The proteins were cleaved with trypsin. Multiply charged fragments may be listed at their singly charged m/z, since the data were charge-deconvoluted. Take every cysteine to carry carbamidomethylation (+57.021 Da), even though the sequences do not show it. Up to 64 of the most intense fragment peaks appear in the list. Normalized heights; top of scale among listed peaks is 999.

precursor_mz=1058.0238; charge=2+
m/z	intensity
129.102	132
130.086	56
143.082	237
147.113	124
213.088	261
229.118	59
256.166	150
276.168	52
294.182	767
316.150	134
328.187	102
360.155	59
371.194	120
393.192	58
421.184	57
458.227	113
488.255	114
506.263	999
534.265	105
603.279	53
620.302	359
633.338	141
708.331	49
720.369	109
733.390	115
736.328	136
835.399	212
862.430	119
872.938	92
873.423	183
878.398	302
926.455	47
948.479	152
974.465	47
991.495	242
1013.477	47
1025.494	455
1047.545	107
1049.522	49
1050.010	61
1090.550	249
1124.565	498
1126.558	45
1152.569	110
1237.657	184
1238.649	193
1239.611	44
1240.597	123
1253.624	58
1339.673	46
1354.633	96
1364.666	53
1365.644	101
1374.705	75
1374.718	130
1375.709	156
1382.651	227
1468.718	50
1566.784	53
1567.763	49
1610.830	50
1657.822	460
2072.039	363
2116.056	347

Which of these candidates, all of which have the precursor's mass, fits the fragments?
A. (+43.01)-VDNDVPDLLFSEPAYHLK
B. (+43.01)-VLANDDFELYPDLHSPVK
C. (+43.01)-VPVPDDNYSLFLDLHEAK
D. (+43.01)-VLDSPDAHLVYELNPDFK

It is D, (+43.01)-VLDSPDAHLVYELNPDFK. Tally of matched b and y ions: 2 for A, 3 for B, 2 for C and 21 for D.

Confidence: 85%
Fragment assignments: {"129.102": "y1-H2O+", "130.086": "y1-NH3+", "143.082": "b1+", "147.113": "y1+", "213.088": "internal PD", "229.118": "internal LD", "256.166": "b2+", "294.182": "y2+", "316.150": "internal LDS", "360.155": "internal PDF", "371.194": "b3+", "421.184": "internal PDAH", "458.227": "b4+", "488.255": "y4-H2O+", "506.263": "y4+", "534.265": "internal PDAHL", "603.279": "y5-NH3+", "620.302": "y5+", "633.338": "internal PDAHLV", "733.390": "y6+", "862.430": "y7+", "872.938": "y15++", "878.398": "b8+", "991.495": "b9+", "1025.494": "y8+", "1049.522": "parent-NH3++", "1090.550": "b10+", "1124.565": "y9+", "1237.657": "y10+", "1253.624": "b11+", "1364.666": "b12-H2O+", "1374.705": "y11+", "1382.651": "b12+", "1657.822": "y14+"}